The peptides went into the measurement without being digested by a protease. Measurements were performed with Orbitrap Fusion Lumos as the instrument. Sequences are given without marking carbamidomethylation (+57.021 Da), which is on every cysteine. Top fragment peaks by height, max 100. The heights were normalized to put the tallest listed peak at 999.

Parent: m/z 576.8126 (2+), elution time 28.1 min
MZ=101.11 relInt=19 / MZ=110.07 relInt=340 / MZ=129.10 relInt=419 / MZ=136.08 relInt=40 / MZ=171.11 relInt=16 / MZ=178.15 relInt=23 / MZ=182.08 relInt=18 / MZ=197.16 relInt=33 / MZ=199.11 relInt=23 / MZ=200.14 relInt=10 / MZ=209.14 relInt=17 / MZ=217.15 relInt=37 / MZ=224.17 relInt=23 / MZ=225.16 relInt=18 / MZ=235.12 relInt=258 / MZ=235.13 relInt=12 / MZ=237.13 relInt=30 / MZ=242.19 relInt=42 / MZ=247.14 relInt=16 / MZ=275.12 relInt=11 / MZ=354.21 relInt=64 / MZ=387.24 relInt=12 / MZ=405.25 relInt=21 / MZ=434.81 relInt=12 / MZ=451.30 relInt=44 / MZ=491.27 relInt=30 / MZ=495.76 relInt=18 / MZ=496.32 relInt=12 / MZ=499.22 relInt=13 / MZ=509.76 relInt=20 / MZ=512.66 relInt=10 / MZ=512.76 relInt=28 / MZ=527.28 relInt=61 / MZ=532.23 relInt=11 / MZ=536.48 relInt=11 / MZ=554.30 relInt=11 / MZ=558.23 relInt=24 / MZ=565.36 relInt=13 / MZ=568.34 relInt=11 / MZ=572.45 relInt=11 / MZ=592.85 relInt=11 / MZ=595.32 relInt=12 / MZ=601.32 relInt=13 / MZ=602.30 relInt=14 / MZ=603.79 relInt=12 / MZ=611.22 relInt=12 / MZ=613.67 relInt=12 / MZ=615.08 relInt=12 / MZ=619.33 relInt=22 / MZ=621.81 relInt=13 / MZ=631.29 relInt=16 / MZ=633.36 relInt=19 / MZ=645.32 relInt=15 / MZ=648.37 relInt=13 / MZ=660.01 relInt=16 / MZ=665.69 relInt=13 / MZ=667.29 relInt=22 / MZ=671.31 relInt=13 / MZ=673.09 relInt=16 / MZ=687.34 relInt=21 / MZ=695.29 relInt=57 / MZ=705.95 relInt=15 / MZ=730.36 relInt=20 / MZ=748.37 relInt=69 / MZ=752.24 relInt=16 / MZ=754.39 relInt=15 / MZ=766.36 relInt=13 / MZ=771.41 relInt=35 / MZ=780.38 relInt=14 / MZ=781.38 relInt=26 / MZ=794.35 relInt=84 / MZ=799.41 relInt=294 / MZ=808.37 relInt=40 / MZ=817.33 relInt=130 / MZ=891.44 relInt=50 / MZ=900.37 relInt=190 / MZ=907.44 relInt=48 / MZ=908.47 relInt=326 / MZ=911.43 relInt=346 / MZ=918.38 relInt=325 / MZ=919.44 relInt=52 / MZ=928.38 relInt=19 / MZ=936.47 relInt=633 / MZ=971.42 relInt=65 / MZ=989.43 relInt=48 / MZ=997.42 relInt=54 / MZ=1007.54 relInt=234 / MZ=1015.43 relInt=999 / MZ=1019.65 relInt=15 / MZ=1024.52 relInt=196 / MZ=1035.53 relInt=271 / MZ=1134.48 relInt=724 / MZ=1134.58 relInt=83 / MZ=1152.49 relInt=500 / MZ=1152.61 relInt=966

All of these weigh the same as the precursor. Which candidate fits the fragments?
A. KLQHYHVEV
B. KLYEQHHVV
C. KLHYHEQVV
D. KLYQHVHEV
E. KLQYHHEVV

KLYEQHHVV (B).

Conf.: firm
Assigned peaks:
101.11 → a1
110.07 → immonium H
136.08 → immonium Y
217.15 → y2
224.17 → b2-H2O
225.16 → b2-NH3
242.19 → b2
354.21 → y3
387.24 → b3-H2O
405.25 → b3
491.27 → y4
509.76 → b8-NH3 2+
512.76 → y8 2+
532.23 → internal EQHH
558.23 → internal YEQH
602.30 → y5-NH3
619.33 → y5
645.32 → b5-NH3
730.36 → y6-H2O
748.37 → y6
771.41 → a6
799.41 → b6
908.47 → a7
911.43 → y7
919.44 → b7-NH3
936.47 → b7
1007.54 → a8
1024.52 → y8
1035.53 → b8
1152.61 → p